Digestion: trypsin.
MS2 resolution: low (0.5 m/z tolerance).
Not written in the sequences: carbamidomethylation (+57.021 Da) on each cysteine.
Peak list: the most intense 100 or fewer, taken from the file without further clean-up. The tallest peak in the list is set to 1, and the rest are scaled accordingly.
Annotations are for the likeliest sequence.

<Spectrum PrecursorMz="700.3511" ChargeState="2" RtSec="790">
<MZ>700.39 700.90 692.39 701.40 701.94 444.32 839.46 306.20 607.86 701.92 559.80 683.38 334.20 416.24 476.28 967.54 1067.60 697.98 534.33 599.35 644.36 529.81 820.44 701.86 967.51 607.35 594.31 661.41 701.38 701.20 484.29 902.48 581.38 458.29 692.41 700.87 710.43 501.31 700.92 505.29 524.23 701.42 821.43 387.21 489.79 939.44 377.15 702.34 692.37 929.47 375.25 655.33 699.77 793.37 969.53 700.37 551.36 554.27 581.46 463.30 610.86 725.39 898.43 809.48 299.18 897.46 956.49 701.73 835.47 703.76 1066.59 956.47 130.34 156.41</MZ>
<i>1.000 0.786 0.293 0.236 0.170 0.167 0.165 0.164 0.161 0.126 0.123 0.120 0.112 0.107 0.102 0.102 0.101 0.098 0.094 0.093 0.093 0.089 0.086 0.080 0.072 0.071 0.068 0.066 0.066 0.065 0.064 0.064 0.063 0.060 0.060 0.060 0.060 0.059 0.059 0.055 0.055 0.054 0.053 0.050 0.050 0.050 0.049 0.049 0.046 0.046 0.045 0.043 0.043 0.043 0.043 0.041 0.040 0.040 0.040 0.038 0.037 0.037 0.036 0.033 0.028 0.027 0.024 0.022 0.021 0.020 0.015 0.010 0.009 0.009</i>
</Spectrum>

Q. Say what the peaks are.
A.
y4+: 444.32
y5+ +H: 581.38
y6+ +E: 710.43
y7+ +E: 839.46
y8+ +Q: 967.54
y8++: 484.29
y9+ +V: 1066.59
y10++ +F: 607.35
b2+ +WF: 334.20
b7+: 956.49
b7-NH3+: 939.44
a2+: 306.20

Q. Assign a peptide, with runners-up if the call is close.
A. WFVQEEHPVTK (prob. 99%)

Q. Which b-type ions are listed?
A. b2 and b7.

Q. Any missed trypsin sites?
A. No missed cleavages.